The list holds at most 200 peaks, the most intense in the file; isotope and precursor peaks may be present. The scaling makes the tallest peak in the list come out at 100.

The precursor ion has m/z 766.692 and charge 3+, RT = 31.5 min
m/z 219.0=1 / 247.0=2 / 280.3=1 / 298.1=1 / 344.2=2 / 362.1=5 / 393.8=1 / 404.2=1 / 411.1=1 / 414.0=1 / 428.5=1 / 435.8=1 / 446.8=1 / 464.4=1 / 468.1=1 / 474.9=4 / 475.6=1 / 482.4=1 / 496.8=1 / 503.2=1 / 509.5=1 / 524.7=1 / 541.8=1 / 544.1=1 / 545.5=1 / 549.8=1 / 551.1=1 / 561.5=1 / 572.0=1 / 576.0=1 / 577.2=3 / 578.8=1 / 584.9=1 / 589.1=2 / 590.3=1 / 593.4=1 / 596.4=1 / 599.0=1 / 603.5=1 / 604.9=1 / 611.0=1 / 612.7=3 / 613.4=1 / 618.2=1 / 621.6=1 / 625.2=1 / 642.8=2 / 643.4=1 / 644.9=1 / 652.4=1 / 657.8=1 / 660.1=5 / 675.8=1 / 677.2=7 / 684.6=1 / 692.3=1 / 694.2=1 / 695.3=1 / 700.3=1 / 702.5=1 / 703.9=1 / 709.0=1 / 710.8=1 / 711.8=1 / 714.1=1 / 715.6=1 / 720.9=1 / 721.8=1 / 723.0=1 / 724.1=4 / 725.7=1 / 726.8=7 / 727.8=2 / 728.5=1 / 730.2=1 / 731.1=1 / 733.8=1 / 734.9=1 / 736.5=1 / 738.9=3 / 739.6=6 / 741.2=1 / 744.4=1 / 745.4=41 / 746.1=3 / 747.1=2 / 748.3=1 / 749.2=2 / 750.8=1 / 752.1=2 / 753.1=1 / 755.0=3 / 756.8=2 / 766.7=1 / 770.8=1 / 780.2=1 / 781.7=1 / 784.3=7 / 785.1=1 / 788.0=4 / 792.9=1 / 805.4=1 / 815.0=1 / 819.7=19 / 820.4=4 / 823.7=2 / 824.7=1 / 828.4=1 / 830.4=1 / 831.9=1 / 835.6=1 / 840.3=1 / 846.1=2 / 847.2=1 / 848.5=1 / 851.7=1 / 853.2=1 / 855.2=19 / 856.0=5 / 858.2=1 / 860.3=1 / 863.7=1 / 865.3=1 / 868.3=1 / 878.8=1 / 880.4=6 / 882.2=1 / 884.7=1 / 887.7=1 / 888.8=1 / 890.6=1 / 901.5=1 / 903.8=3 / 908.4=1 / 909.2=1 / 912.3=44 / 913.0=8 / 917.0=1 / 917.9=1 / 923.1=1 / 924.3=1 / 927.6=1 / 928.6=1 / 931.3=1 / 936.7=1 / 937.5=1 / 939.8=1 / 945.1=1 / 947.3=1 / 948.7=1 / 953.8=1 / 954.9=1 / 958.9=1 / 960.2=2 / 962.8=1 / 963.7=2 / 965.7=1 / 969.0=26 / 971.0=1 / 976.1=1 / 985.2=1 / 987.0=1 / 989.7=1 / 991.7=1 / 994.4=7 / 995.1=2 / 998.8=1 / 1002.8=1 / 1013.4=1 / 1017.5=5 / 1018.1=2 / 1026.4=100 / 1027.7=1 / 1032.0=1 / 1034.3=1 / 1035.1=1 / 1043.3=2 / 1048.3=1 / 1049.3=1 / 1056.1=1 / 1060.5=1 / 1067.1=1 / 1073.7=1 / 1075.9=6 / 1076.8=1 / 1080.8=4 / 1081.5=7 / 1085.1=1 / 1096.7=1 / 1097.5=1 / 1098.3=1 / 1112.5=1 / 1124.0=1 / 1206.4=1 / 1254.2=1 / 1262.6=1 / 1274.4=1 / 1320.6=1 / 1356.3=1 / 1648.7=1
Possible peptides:
1. M(+15.99)VDLNAADVEAAMRM(+31.99)VEGTAR - low
2. M(+15.99)VDLNAADVEAAM(+31.99)RMVEGTAR - very low
The fragments leave the site open.
Source protein: Large ribosomal subunit protein uL11 (rplK, A0A2T5IJA7)
Organism: Trichococcus patagoniensis
Observed mass: 2297.054 Da
Peak assignments (top candidate): 1026.4 y19++; 912.3 y17++; 969.0 y18++; 819.7 y15++; 855.2 y16++; 726.8 y13++; 784.3 y14++; 677.2 y12++; 1075.9 y20++; 660.1 b6; 1017.5 y19-H2O++; 362.1 b3; 474.9 b4; 612.7 y11++; 577.2 y10++; 752.1 b14++

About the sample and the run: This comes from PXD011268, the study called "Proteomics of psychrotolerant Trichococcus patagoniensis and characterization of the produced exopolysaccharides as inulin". Organism: Trichococcus patagoniensis. Sample details: strain: DSM 18806T; material: cells; treatment: growth at 0 °C; extract: French press lysate, in-gel tryptic digest; fraction: gel slice d. Digestion was done with trypsin. Fragmentation by CID; spectra measured on LTQ Orbitrap. Fragment tolerance: 0.5 m/z.